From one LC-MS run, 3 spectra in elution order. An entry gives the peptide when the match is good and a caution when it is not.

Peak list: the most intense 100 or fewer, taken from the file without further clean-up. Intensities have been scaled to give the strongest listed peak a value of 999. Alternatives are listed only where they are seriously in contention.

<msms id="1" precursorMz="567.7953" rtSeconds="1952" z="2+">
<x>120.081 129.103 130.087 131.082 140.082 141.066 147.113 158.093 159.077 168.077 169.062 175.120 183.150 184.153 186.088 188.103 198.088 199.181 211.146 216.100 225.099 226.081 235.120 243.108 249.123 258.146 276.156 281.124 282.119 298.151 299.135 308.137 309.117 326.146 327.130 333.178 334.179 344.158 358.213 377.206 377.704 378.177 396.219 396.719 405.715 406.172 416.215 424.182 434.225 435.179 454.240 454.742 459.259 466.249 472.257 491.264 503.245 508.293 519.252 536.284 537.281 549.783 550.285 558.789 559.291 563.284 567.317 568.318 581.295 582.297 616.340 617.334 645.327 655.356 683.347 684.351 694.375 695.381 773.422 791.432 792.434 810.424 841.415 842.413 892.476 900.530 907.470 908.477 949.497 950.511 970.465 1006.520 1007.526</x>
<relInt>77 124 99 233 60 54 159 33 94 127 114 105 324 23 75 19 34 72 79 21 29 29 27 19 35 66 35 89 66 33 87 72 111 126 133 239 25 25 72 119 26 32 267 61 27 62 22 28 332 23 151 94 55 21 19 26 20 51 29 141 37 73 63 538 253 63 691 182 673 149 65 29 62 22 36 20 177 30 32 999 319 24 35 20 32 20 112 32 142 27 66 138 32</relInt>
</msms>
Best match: unknown

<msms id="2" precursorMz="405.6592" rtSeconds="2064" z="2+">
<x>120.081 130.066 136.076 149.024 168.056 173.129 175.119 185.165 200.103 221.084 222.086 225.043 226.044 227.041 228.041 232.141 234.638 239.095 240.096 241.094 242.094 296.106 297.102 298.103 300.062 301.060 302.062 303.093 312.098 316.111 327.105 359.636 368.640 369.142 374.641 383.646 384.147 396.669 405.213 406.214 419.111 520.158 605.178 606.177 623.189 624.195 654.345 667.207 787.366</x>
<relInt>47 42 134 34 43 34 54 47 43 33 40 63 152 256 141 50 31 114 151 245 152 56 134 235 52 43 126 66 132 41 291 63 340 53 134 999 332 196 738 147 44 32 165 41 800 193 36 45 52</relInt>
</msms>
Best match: unidentified

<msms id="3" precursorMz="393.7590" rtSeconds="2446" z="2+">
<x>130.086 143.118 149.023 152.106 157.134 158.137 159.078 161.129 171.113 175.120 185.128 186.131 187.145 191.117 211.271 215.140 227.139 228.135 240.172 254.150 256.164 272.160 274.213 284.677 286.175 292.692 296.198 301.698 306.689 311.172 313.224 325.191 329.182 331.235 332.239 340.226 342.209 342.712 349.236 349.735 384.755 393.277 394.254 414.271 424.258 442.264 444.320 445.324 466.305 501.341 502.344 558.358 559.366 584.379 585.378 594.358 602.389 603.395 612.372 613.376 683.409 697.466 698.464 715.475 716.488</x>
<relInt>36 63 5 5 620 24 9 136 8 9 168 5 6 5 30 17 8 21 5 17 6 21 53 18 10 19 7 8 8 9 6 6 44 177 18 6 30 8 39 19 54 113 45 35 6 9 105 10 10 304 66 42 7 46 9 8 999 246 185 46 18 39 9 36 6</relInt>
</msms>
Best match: unknown

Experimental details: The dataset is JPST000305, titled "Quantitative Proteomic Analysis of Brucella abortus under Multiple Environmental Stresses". In terms of species, the sample is from Brucella abortus. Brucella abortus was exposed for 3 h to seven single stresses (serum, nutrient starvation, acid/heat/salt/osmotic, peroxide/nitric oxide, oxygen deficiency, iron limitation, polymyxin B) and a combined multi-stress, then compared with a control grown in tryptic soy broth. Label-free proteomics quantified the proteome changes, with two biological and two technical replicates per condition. Cells were washed, sonicated in lysis buffer, then proteins were reduced, alkylated and trypsin-digested in solution. Nano-LC C18, 195 min gradient, Q Exactive HF, data-dependent top-15 HCD, label-free quantification with Proteome Discoverer/SEQUEST. Recorded for this sample: strain: 104-M; material: cells. Enzymatic digestion was performed using trypsin.